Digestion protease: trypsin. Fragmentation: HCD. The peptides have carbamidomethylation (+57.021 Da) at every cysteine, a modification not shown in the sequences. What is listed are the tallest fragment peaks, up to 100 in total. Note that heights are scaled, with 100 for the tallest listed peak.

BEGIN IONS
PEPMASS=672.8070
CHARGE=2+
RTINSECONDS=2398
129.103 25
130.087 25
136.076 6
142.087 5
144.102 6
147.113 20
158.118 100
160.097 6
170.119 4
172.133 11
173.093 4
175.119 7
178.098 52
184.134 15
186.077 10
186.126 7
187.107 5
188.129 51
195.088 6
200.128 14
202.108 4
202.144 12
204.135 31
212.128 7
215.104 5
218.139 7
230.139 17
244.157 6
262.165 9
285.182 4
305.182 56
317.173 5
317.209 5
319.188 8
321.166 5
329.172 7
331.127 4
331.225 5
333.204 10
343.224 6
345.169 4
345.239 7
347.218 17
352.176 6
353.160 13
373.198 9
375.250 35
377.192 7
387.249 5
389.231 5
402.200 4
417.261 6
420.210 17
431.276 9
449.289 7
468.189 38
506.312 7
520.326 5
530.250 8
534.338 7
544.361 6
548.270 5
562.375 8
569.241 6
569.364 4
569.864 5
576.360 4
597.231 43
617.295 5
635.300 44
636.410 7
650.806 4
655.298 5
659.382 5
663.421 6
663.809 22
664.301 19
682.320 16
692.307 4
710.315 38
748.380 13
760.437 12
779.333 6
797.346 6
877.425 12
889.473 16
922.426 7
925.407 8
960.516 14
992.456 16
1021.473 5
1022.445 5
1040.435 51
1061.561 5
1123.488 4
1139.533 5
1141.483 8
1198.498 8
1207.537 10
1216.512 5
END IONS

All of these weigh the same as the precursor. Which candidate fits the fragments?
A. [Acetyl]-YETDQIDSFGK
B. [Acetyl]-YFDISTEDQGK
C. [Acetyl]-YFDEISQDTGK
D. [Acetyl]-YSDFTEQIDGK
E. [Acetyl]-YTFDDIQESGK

C

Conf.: 0.90
Peaks accounted for:
305.18	y3
1040.44	b8
635.30	y6
710.32	b5
204.14	y2
130.09	y1-17
129.10	y1-18
663.81	parent-18^2+
147.11	y1
664.30	parent-17^2+
420.21	y4
992.46	y9
748.38	y7
877.43	y8
925.41	b7
530.25	y5-18
1141.48	b9
1198.50	b10
186.13	y2-18
136.08	imm(Y)
797.35	b6
779.33	b6-18
187.11	y2-17
1139.53	y10
617.30	y6-18
548.27	y5
331.13	internal SQD
402.20	y4-18